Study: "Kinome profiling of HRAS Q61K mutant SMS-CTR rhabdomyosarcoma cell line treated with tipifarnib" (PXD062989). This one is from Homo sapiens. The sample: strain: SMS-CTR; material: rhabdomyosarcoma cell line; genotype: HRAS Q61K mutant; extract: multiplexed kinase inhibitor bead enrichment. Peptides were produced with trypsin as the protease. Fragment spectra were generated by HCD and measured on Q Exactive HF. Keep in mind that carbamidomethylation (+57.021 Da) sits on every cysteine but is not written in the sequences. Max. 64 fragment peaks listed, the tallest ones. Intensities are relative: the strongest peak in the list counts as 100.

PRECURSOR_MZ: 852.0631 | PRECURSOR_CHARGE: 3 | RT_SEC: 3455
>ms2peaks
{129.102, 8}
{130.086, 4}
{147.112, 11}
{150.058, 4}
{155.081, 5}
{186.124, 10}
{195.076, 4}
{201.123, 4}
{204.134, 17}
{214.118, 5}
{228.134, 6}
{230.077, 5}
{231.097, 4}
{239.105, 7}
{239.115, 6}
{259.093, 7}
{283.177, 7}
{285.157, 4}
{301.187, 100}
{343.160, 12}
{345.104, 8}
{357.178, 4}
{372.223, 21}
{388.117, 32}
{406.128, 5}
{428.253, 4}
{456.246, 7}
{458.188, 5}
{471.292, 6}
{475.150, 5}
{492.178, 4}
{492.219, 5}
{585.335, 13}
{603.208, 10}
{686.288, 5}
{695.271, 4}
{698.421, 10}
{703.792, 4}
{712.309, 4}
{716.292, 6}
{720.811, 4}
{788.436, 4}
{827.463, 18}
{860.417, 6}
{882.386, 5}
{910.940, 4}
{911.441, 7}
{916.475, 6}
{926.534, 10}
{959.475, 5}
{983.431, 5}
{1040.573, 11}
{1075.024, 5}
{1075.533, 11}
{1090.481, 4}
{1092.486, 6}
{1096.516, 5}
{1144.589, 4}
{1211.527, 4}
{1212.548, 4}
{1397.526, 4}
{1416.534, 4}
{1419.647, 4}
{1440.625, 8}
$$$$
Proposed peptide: EEM[+15.9949]SQLTGQNSGDVNVEINVAPGK and a sodium ion in place of a proton (+21.982 Da), position not fixed by the fragments (0.90)
From protein: Keratin, type I cytoskeletal 9 (KRT9, P35527); Precursor neutral mass: 2553.167 Da
Assignments: 301.187: y3, 388.117: b3-H2O, 372.223: y4, 827.463: y8, 204.134: y2, 585.335: y6, 343.160: int. NVE, 1075.533: y21²⁺ isotope, 147.112: y1, 1040.573: y10, 698.421: y7, 603.208: b5-H2O, 926.534: y9, 186.124: y2-H2O, 129.102: y1-H2O, 259.093: b2, 456.246: int. NVEI, 283.177: y3-H2O, 911.441: y18²⁺ isotope, 228.134: int. IN, 716.292: b6-H2O, 860.417: y17²⁺, 471.292: y5, 155.081: int. PG, 1075.024: y21²⁺, 214.118: int. VN, 475.150: b4-H2O, 406.128: b3, 1397.526: b13-H2O, 130.086: y1-NH3, 285.157: int. NVA, 357.178: int. EIN, 231.097: a2, 492.178: int. EM[+15.9949]SQ, 910.940: y18²⁺